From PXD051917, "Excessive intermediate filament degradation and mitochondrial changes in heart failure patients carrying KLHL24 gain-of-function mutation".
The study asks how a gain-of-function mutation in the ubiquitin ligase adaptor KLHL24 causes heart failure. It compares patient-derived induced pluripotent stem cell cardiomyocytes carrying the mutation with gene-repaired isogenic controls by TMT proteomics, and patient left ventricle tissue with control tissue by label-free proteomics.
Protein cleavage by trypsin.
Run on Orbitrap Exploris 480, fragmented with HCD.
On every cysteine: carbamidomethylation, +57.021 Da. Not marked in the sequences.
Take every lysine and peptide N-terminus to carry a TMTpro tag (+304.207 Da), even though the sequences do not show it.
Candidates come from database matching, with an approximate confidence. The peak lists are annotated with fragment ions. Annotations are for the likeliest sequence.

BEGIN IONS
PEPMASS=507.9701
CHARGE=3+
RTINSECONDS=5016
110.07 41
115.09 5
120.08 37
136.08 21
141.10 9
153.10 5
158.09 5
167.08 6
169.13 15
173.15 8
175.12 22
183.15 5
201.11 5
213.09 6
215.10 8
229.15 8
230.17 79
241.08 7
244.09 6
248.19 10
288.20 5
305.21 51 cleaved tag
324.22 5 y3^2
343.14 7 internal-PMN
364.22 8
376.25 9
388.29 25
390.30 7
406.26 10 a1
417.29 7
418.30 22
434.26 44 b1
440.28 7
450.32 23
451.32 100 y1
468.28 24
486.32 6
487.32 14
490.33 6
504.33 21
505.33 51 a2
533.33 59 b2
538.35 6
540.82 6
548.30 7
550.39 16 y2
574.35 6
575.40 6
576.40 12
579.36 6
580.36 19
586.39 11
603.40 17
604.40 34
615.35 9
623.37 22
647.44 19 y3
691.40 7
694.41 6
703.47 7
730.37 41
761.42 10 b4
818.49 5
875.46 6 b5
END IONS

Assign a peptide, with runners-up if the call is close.
EVPMNPVK, secure, 99%